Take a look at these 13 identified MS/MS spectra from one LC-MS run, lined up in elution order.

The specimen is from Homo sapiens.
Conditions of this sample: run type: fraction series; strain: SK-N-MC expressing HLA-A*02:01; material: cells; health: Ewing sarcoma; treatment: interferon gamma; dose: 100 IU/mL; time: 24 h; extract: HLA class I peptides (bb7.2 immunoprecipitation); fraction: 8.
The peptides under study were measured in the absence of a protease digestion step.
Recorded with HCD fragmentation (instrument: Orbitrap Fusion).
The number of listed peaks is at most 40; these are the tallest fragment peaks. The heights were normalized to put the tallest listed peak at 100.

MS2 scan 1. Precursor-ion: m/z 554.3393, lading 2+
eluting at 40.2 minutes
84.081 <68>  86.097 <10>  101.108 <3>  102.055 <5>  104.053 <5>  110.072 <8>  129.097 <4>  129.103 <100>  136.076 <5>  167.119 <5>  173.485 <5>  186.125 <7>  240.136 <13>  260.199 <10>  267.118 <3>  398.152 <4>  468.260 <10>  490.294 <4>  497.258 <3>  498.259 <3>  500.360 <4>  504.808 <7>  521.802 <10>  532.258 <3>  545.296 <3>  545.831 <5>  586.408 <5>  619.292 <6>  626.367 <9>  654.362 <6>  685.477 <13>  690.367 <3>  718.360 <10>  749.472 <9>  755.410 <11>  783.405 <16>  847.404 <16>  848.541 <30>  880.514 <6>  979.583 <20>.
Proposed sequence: KMYGKIIRV
Assignment confidence: almost certain
Interpreted peaks: y4+ = 500.36; y6+ = 685.48; y7+ = 848.54; y8+ = 979.58; y8++ = 490.29; a1+ = 101.11; parent-NH3++ = 545.83; immonium K-NH3 = 84.08; immonium L/I = 86.10; immonium M = 104.05; immonium Y = 136.08
Probable co-eluting peptide: RM(+15.99)LDSVEKL/2 at m/z 553.80, with y2+ = 260.20; b4+ = 532.26; b5+ = 619.29; y6+ = 690.37; b6+ = 718.36; b7+ = 847.40

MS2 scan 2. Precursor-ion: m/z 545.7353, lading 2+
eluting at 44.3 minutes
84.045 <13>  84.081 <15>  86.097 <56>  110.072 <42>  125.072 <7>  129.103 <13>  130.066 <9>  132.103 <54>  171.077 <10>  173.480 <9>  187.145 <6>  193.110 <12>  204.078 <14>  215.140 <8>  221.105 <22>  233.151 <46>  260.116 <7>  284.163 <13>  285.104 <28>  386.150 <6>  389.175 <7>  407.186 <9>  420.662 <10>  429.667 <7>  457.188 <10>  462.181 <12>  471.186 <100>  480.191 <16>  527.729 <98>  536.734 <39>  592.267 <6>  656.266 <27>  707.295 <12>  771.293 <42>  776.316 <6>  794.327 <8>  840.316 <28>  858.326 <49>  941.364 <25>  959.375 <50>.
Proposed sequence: HM(+15.99)WGQDSTL
Assignment confidence: almost certain
Interpreted peaks: y1+ = 132.10; y2+ = 233.15; b2+ = 285.10; b3+ = 471.19; b5+ = 656.27; b6+ = 771.29; b6++ = 386.15; b7+ = 858.33; b7++ = 429.67; b8+ = 959.38; b8++ = 480.19; y2-H2O+ = 215.14; b2-CH4SO+ = 221.11; b3-CH4SO+ = 407.19; b5-CH4SO+ = 592.27; b6-CH4SO+ = 707.30; b7-CH4SO+ = 794.33; b7-H2O+ = 840.32; b7-H2O++ = 420.66; b8-H2O+ = 941.36; parent-H2O++ = 536.73; immonium Q-NH3 = 84.05; immonium L/I = 86.10; immonium H = 110.07

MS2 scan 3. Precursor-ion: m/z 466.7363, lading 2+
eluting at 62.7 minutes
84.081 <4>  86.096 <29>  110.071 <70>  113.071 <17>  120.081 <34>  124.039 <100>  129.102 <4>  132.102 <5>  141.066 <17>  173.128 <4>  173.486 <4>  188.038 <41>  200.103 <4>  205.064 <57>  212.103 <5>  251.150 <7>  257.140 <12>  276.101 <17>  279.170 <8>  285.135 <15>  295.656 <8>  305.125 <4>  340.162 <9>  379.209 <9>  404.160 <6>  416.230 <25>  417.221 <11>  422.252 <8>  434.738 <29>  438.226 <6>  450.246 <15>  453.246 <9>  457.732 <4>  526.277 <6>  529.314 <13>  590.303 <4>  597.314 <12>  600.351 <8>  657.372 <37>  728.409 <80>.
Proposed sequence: GM(+15.99)AGAIHFL
Assignment confidence: almost certain
Interpreted peaks: y1+ = 132.10; y2+ = 279.17; y3+ = 416.23; y4+ = 529.31; y5+ = 600.35; y6+ = 657.37; y7+ = 728.41; y8++ = 438.23; b2+ = 205.06; b3+ = 276.10; b5+ = 404.16; b2-CH4SO+ = 141.07; b3-CH4SO+ = 212.10; b5-CH4SO+ = 340.16; b6-CH4SO+ = 453.25; b7-CH4SO+ = 590.30; parent-CH4SO++ = 434.74; parent-H2O++ = 457.73; int. AGA = 200.10; int. IH = 251.15; int. HF-CO = 257.14; int. HF = 285.14; int. GAIH = 379.21; immonium L/I = 86.10; immonium H = 110.07; immonium F = 120.08

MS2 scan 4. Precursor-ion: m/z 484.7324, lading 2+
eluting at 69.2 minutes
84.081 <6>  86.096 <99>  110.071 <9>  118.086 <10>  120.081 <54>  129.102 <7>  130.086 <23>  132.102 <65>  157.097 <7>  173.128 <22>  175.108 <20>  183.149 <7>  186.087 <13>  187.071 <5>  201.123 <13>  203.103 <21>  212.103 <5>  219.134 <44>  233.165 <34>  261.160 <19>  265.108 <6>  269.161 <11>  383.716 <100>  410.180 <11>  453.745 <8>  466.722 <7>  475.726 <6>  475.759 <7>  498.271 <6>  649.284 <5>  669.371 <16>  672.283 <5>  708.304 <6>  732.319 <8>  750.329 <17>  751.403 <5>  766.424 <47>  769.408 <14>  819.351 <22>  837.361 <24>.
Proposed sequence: FLADSDTSL
Assignment confidence: almost certain
Interpreted peaks: y1+ = 132.10; y2+ = 219.13; y7+ = 708.30; b2+ = 261.16; b6+ = 649.28; b7+ = 750.33; b8+ = 837.36; y2-H2O+ = 201.12; b7-H2O+ = 732.32; b8-H2O+ = 819.35; a2+ = 233.17; parent-H2O++ = 475.73; int. AD = 187.07; immonium L/I = 86.10; immonium F = 120.08

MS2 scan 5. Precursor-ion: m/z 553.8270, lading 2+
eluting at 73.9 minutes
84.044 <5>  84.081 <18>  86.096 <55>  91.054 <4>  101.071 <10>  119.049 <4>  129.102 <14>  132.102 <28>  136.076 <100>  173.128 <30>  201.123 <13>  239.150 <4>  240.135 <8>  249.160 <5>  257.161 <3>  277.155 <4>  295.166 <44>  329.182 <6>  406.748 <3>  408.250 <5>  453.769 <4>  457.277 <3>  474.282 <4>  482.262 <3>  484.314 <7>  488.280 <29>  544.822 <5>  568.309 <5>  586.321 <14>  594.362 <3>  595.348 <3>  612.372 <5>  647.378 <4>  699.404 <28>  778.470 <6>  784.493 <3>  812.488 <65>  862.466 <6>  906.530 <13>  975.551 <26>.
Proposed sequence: SLQKEILYL
Assignment confidence: almost certain
Interpreted peaks: y1+ = 132.10; y2+ = 295.17; y3+ = 408.25; y6+ = 778.47; y7+ = 906.53; y7++ = 453.77; b2+ = 201.12; b3+ = 329.18; b4+ = 457.28; b5+ = 586.32; b6+ = 699.40; b7+ = 812.49; b7++ = 406.75; b8+ = 975.55; b8++ = 488.28; y2-H2O+ = 277.16; b5-H2O+ = 568.31; a2+ = 173.13; a7+ = 784.49; parent-H2O++ = 544.82; int. QK = 257.16; int. KEIL = 484.31; immonium E-H2O = 84.04; immonium K-NH3 = 84.08; immonium L/I = 86.10; immonium Q = 101.07; immonium Y = 136.08

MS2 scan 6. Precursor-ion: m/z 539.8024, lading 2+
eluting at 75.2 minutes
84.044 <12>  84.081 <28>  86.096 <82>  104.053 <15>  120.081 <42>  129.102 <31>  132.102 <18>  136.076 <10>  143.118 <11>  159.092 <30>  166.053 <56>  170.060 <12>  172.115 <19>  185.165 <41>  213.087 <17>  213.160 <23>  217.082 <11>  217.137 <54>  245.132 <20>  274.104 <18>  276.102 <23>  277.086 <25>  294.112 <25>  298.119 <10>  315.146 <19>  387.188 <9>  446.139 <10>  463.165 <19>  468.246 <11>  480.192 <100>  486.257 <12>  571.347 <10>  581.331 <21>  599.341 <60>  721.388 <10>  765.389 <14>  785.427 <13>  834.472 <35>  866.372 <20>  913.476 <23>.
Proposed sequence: MILNKEFAL
Assignment confidence: highly likely
Interpreted peaks: y1+ = 132.10; y6+ = 721.39; y7+ = 834.47; b2+ = 245.13; a2+ = 217.14; immonium E-H2O = 84.04; immonium K-NH3 = 84.08; immonium L/I = 86.10; immonium M = 104.05; immonium F = 120.08

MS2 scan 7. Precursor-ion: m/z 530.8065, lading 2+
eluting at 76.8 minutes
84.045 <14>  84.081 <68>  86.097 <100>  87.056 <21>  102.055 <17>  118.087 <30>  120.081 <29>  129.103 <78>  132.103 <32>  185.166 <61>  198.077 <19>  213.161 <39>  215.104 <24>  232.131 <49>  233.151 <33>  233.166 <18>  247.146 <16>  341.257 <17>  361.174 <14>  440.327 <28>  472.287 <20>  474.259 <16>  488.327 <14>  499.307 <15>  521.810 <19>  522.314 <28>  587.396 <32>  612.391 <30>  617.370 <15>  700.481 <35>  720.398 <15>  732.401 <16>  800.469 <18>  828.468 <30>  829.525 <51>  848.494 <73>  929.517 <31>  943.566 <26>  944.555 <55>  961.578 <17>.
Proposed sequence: KIAWISETL
Assignment confidence: almost certain
Interpreted peaks: y1+ = 132.10; y2+ = 233.15; b4+ = 499.31; b5+ = 612.39; b7+ = 828.47; b8+ = 929.52; a7+ = 800.47; immonium E-H2O = 84.05; immonium K-NH3 = 84.08; immonium L/I = 86.10; immonium E = 102.06
Probable co-eluting peptide: VLKVFLENV/2 at m/z 530.82, with y1+ = 118.09; b2+ = 213.16; y2+ = 232.13; b3+ = 341.26; y3+ = 361.17; b4+ = 440.33; y4+ = 474.26; b5+ = 587.40; b6+ = 700.48; y6+ = 720.40; b7+ = 829.53; y7+ = 848.49; b8+ = 943.57; y8+ = 961.58

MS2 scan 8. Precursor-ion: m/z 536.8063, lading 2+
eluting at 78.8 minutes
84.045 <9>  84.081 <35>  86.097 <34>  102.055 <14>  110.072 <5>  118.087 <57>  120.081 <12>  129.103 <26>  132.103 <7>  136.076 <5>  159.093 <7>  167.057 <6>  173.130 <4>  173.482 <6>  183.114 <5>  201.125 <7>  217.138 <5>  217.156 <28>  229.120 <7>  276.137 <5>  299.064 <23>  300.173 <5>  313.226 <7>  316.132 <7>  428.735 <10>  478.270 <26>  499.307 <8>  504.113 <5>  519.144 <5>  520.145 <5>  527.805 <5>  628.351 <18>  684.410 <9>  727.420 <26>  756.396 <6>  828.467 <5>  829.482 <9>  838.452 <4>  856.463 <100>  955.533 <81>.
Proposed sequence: KALWEVEVV
Assignment confidence: almost certain
Interpreted peaks: y1+ = 118.09; y2+ = 217.16; b3+ = 313.23; b4+ = 499.31; b5+ = 628.35; b6+ = 727.42; b7+ = 856.46; b7++ = 428.74; b8+ = 955.53; b8++ = 478.27; b2-NH3+ = 183.11; b7-H2O+ = 838.45; a7+ = 828.47; parent-H2O++ = 527.81; int. EV-CO = 201.13; int. EV = 229.12; int. LW = 300.17; int. WE = 316.13; immonium E-H2O = 84.05; immonium K-NH3 = 84.08; immonium L/I = 86.10; immonium E = 102.06; immonium W = 159.09

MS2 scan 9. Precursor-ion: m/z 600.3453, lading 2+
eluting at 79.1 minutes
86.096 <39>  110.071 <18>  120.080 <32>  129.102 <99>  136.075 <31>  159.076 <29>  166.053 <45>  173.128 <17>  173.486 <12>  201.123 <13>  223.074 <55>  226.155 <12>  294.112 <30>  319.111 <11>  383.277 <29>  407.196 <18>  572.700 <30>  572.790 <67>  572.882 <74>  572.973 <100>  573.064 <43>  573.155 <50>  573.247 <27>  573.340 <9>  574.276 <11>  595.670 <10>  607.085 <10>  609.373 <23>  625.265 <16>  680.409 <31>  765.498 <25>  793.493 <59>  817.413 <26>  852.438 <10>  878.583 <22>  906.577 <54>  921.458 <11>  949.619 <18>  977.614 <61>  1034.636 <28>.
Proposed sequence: RLIPEALLAGM(+15.99)
Assignment confidence: almost certain
Interpreted peaks: y1+ = 166.05; y2+ = 223.07; y3+ = 294.11; y4+ = 407.20; y8+ = 817.41; b3+ = 383.28; b5+ = 609.37; b6+ = 680.41; b7+ = 793.49; b8+ = 906.58; b9+ = 977.61; b10+ = 1034.64; y2-CH4SO+ = 159.08; a7+ = 765.50; a8+ = 878.58; a9+ = 949.62; immonium L/I = 86.10

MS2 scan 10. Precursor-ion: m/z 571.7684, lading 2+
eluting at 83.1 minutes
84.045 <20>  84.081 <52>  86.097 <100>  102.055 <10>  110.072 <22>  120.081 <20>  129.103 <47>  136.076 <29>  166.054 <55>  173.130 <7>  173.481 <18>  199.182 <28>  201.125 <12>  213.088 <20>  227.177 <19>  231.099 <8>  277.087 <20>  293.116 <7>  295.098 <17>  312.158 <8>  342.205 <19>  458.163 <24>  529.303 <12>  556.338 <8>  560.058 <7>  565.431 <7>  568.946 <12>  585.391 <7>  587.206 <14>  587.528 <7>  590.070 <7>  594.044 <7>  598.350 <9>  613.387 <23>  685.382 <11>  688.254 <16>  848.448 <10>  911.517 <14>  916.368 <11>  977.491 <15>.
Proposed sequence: LLDLTEYEM(+15.99)
Assignment confidence: almost certain
Interpreted peaks: y1+ = 166.05; y2+ = 295.10; y3+ = 458.16; y4+ = 587.21; y5+ = 688.25; y7+ = 916.37; b2+ = 227.18; b3+ = 342.21; b5+ = 556.34; b6+ = 685.38; b7+ = 848.45; b8+ = 977.49; y2-CH4SO+ = 231.10; y2-H2O+ = 277.09; a2+ = 199.18; int. EY = 293.12; immonium E-H2O = 84.05; immonium L/I = 86.10; immonium E = 102.06; immonium Y = 136.08

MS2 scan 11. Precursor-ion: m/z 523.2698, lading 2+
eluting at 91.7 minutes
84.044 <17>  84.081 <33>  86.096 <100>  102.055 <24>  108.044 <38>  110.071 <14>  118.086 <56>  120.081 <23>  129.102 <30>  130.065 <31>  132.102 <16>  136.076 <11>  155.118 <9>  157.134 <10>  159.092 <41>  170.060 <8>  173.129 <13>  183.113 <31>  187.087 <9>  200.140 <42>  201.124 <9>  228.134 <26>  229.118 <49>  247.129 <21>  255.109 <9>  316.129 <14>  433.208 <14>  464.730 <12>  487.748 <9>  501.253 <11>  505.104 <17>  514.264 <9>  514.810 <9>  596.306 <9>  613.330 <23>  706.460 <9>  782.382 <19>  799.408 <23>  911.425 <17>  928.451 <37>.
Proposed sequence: NLGQSLWEV
Assignment confidence: almost certain
Interpreted peaks: y1+ = 118.09; y2+ = 247.13; y3+ = 433.21; b2+ = 228.13; b6+ = 613.33; b7+ = 799.41; b8+ = 928.45; y2-H2O+ = 229.12; b6-NH3+ = 596.31; b7-NH3+ = 782.38; b8-NH3+ = 911.43; a2+ = 200.14; parent-H2O++ = 514.26; int. SL-CO = 173.13; int. SL-H2O = 183.11; int. SL = 201.12; int. WE = 316.13; immonium E-H2O = 84.04; immonium L/I = 86.10; immonium E = 102.06; immonium W = 159.09

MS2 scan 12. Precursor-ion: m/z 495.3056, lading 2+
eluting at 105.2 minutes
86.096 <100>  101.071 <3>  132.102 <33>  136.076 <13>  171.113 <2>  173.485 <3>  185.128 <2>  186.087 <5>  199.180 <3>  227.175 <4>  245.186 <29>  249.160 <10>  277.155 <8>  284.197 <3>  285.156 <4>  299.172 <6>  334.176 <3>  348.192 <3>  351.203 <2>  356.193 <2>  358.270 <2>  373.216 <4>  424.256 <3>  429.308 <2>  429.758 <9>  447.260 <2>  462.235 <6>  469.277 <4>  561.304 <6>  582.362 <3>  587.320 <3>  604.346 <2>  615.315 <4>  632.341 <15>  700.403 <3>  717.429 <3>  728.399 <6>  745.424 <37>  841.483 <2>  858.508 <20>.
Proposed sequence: YLGQVAILL
Assignment confidence: almost certain
Interpreted peaks: y1+ = 132.10; y2+ = 245.19; y3+ = 358.27; y4+ = 429.31; b2+ = 277.16; b3+ = 334.18; b4+ = 462.24; b5+ = 561.30; b6+ = 632.34; b7+ = 745.42; b8+ = 858.51; y2-H2O+ = 227.18; b6-NH3+ = 615.32; b7-NH3+ = 728.40; b8-NH3+ = 841.48; a2+ = 249.16; a6+ = 604.35; a7+ = 717.43; int. LG = 171.11; int. AI = 185.13; int. GQ = 186.09; int. VAI = 284.20; int. GQV = 285.16; int. LGQ = 299.17; int. GQVA = 356.19; immonium L/I = 86.10; immonium Q = 101.07; immonium Y = 136.08

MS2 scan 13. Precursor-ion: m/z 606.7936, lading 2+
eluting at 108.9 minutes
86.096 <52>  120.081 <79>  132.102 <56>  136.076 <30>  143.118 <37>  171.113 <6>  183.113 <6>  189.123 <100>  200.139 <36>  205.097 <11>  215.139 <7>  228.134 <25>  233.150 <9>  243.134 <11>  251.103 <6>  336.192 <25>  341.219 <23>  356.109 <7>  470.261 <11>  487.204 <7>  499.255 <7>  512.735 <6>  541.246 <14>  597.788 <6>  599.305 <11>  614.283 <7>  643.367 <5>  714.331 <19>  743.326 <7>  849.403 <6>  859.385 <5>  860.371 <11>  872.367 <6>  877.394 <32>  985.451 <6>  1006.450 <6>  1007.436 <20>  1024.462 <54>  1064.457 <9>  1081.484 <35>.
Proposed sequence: NLLEEDYFGL
Assignment confidence: almost certain
Interpreted peaks: y1+ = 132.10; y2+ = 189.12; y3+ = 336.19; y4+ = 499.26; y5+ = 614.28; y6+ = 743.33; y7+ = 872.37; y8+ = 985.45; b2+ = 228.13; b3+ = 341.22; b4+ = 470.26; b5+ = 599.31; b6+ = 714.33; b7+ = 877.39; b8+ = 1024.46; b9+ = 1081.48; y2-H2O+ = 171.11; b7-H2O+ = 859.39; b7-NH3+ = 860.37; b8-H2O+ = 1006.45; b8-NH3+ = 1007.44; b9-NH3+ = 1064.46; a2+ = 200.14; a7+ = 849.40; parent-H2O++ = 597.79; int. FG = 205.10; int. LE-CO = 215.14; int. LE = 243.13; int. LEED = 487.20; immonium L/I = 86.10; immonium F = 120.08; immonium Y = 136.08